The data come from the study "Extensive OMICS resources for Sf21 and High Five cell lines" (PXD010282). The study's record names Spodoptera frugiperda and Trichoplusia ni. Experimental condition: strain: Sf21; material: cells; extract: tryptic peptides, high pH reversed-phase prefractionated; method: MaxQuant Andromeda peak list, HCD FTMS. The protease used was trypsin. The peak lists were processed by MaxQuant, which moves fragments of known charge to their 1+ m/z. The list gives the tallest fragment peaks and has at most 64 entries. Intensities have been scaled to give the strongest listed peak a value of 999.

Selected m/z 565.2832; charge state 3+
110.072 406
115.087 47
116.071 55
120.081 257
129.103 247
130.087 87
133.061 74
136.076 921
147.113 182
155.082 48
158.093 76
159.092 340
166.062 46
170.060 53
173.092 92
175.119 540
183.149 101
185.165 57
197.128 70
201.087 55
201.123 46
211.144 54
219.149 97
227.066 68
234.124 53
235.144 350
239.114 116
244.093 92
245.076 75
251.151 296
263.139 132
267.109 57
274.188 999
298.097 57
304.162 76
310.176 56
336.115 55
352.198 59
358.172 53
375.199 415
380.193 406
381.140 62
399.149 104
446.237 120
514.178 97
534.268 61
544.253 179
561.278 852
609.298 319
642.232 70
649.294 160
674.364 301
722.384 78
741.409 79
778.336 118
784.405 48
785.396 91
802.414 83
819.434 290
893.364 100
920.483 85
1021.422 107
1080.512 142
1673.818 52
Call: VYLTHC[+57.0215]TPLYGDVR (confidence 99%)
Chemical formula: C76H116N20O22S; Calculated mass: 1692.8294 Da; Share of listed intensity explained: 46%; Bond coverage: 9 of 13; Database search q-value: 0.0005; Observed mass: 1692.828 Da; Residues the ladder does not order: V1-Y2, L3-H5, G11-D12
Marked peaks: 110.072 (imm. H), 136.076 (imm. Y), 158.093 (y1-NH3), 175.119 (y1), 183.149 (int. PL-CO), 211.144 (int. PL), 235.144 (a2), 239.114 (int. TH), 263.139 (b2), 274.188 (y2), 298.097 (int. HC[+57.0215]), 352.198 (int. LTH), 446.237 (y4), 534.268 (b9-H2O(2+)), 609.298 (y5), 722.384 (y6), 802.414 (y7-NH3), 819.434 (y7), 920.483 (y8), 1080.512 (y9)